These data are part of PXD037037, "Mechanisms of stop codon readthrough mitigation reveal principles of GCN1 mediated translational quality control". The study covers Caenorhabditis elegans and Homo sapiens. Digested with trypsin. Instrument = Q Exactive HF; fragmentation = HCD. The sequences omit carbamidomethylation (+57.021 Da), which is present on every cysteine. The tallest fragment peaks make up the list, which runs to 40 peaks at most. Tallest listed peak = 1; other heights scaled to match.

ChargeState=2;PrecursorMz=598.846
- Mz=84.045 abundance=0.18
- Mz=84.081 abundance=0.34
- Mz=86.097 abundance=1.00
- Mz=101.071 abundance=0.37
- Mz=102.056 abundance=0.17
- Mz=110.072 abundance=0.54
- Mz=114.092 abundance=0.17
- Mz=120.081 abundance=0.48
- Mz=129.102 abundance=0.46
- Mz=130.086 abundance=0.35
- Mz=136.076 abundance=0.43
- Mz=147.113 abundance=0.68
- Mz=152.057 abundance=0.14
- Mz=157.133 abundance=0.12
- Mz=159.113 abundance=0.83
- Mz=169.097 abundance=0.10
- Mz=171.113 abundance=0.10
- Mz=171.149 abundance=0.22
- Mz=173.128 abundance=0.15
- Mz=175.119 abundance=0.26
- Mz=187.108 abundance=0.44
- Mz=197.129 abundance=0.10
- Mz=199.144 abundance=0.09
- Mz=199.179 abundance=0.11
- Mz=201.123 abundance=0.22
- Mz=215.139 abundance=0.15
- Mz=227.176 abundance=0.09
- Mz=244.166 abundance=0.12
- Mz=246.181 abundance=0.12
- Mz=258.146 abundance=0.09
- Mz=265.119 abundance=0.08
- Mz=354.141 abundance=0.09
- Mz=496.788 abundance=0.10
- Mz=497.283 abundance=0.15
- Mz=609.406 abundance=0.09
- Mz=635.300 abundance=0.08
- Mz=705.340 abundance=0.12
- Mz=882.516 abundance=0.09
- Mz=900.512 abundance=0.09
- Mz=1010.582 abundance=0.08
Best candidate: SVQCLHLLVK (99%)
Modifications: only the fixed ones
Chemical formula: C53H93N15O14S
Theoretical neutral mass: 1195.6747 Da
Explained intensity: 63%
Backbone bonds with an ion: 5 of 9
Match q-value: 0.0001
Observed mass: 1195.677 Da
Order taken from the database: S1-V2, C4-L5, H6-L8
Peak assignments: 86.097 -> imm(L/I) | 159.113 -> a2 | 147.113 -> y1 | 110.072 -> imm(H) | 129.102 -> y1-H2O | 187.108 -> b2 | 101.071 -> imm(Q) | 130.086 -> y1-NH3 | 84.081 -> imm(K-NH3) | 84.045 -> imm(Q-NH3) | 497.283 -> y8-NH3++ | 246.181 -> y2 | 199.179 -> LL-CO internal | 169.097 -> b2-H2O | 609.406 -> y5 | 882.516 -> y7 | 227.176 -> LL internal | 1010.582 -> y8